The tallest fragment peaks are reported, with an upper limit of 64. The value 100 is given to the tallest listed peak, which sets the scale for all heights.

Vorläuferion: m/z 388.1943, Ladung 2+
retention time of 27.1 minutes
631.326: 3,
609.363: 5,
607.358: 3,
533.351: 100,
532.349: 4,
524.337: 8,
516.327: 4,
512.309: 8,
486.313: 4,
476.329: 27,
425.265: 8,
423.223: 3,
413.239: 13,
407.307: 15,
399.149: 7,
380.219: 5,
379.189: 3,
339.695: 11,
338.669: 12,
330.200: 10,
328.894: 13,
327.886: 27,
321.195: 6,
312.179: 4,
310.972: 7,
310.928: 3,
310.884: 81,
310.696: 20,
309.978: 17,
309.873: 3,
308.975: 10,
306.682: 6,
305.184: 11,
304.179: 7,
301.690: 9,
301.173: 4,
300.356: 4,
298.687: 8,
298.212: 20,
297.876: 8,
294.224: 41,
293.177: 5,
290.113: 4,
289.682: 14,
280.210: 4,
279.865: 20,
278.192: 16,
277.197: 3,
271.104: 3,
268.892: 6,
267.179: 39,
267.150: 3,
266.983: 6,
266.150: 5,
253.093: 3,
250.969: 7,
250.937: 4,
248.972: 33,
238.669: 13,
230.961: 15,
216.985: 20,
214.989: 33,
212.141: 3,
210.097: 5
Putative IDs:
1. GSGS[Phospho]LLR[Label:13C(6)]: very strong
PTMs: phosphorylation on S4 and a heavy SILAC label on R7; Intensity explained: 32%; Cleavages seen: 3 of 6; Protein: E3 ubiquitin-protein ligase CBL (CBL, P22681); Residues: 438-444; Taxon: Homo sapiens; Neutral mass: 774.374 Da
Fragment assignments: 238.669 = y4-98^2, 267.179 = y5-98^2, 271.104 = b4-98, 277.197 = y2-17, 294.224 = y2, 310.696 = y6-98^2, 379.189 = precursor-18^2, 407.307 = y3, 476.329 = y4-98, 533.351 = y5-98, 631.326 = y5

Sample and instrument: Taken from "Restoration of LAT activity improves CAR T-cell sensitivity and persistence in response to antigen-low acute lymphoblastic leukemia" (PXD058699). The sample derives from Homo sapiens. Recorded for this sample: strain: Jurkat (CD22BBz CAR clone) co-incubated with NALM6; material: cells; time: 15 min co-incubation; extract: phosphopeptides (TiO2 and Fe-NTA enrichment); fraction: high pH fraction 6. Protease: trypsin. Which instrument and fragmentation? Q Exactive HF-X and HCD.